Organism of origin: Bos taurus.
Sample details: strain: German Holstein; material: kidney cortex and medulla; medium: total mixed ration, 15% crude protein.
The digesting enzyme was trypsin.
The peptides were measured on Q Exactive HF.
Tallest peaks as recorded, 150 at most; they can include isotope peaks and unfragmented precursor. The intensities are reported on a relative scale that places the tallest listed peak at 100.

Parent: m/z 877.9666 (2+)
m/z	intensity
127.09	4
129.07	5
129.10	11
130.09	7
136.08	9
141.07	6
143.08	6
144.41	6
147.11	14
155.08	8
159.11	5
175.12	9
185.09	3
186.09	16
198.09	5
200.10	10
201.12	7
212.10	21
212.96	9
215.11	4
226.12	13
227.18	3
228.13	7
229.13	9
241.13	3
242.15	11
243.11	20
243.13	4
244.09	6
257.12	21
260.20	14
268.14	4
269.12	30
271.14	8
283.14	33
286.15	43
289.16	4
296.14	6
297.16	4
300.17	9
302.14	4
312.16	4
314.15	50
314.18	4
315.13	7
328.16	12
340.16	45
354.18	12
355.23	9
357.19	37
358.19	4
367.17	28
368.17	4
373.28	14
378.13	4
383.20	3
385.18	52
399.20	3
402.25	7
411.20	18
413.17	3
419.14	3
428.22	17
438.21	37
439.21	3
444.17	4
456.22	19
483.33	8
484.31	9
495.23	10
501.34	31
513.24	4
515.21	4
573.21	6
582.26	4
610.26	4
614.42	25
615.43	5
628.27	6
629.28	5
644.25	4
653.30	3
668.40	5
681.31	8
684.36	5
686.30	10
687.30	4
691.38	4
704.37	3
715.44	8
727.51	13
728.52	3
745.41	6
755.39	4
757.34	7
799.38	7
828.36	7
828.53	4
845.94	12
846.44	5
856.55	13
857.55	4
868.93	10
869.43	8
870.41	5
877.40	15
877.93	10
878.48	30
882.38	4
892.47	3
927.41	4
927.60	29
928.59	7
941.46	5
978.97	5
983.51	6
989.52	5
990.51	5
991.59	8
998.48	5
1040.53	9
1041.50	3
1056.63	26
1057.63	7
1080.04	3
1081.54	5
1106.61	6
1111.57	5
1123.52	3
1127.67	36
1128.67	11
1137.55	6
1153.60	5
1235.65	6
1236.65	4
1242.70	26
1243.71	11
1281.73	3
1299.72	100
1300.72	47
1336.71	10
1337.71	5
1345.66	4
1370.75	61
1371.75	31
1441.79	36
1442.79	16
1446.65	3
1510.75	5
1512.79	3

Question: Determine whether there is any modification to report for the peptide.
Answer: No modification to report.

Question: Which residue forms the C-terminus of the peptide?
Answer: Lysine, written K.

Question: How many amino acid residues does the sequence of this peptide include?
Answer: It contains 19 residues.

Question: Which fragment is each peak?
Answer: 1299.72 (y12); 1370.75 (y13); 385.18 (b6); 314.15 (b5); 1300.72 (y12 iso1); 286.15 (a5); 438.21 (b7-H2O); 357.19 (a6); 1127.67 (y10); 1441.79 (y14); 501.34 (y4); 1371.75 (y13 iso1); 927.60 (y8); 367.17 (b6-H2O); 1056.63 (y9); 1242.70 (y11); 614.42 (y5); 257.12 (internal-AGGA); 243.11 (b4); 456.22 (b7); 428.22 (a7); 1442.79 (y14 iso1); 186.09 (b3); 373.28 (y3); 260.20 (y2); 147.11 (y1); 856.55 (y7); 727.51 (y6); 1128.67 (y10 iso1); 129.10 (y1-H2O); 242.15 (internal-IQ); 1243.71 (y11 iso1); 200.10 (internal-GAA); 495.23 (b8-H2O); 484.31 (y4-NH3); 355.23 (internal-IIQ); 271.14 (internal-GAAA); 681.31 (b10-H2O); 483.33 (y4-H2O); 1057.63 (y9 iso1); 130.09 (y1-NH3); 828.36 (b11); 315.13 (internal-AAGD); 244.09 (internal-AGD); 296.14 (b5-H2O); 143.08 (internal-AA); 628.27 (b9); 615.43 (y5 iso1); 129.07 (b2); 358.19 (a6 iso1); 513.24 (b8); 243.13 (internal-EI); 610.26 (b9-H2O); 215.11 (a4); 439.21 (b7-H2O iso1); 1281.73 (y12-H2O); 728.52 (y6 iso1)

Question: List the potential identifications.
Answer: GAGGAAAGDAEAEIIQLLK, firm, 99%
Probable co-eluting peptide: M[Oxidation]PC[Propionamide]TEDYLSLILNR, 2+, precursor 877.92. Ions: 175.12 (y1); 289.16 (y2); 402.25 (y3); 419.14 (b3); 715.44 (y6); 828.53 (y7); 1336.71 (y11)